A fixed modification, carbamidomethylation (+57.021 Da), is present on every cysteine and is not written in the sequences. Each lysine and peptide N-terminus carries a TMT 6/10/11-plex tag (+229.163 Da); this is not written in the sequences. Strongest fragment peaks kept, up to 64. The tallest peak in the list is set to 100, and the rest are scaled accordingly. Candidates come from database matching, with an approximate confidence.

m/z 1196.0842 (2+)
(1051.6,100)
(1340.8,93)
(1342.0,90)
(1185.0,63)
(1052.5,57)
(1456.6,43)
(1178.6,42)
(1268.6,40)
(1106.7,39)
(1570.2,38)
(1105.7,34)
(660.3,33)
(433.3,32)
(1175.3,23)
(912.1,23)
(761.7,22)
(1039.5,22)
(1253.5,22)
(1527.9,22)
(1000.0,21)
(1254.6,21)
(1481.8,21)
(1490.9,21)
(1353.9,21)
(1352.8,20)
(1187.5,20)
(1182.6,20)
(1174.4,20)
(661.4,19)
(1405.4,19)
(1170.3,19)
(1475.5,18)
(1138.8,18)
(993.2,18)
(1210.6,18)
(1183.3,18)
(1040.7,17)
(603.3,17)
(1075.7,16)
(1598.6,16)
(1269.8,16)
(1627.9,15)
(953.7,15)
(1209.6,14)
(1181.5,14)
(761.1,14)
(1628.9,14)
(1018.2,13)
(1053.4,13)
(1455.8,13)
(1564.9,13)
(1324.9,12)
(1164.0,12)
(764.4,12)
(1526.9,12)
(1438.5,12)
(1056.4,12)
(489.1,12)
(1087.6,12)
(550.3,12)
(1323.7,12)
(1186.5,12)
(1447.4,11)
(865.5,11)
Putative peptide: DGSQFTADMAVQTFLGNGFR
Estimated confidence: 90%
Mods: only the fixed ones
Share of listed intensity explained: 40%
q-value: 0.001
Organism: Paratrimastix pyriformis
Order not fixed by the main ion series: D1-S3, Q4-F5, Q12-L15, G16-R20
Peak annotations: b8 (1051.6) | y12 (1340.8) | y12 isotope (1342.0) | b8 isotope (1052.5) | y9 (1039.5) | b10 (1253.5) | b10 isotope (1254.6) | b11 isotope (1353.9) | b11 (1352.8) | b9 (1182.6) | y10 (1138.8) | y15 (1627.9) | y11 (1209.6) | y15 isotope (1628.9) | y13 (1455.8) | b13-17 (1564.9) | b5 (764.4) | y14 (1526.9) | b3 (489.1) | y5 (550.3) | y12-17 (1323.7) | b6 (865.5)

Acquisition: Sample source (organism): Paratrimastix pyriformis. The sample: material: cells; tmt channels: differential centrifugation subcellular fractions (LOPIT). Enzyme used for proteolysis: trypsin. Peptides were fragmented with CID and the spectra were recorded on Orbitrap Fusion. Fragment m/z values are accurate only to about 0.5.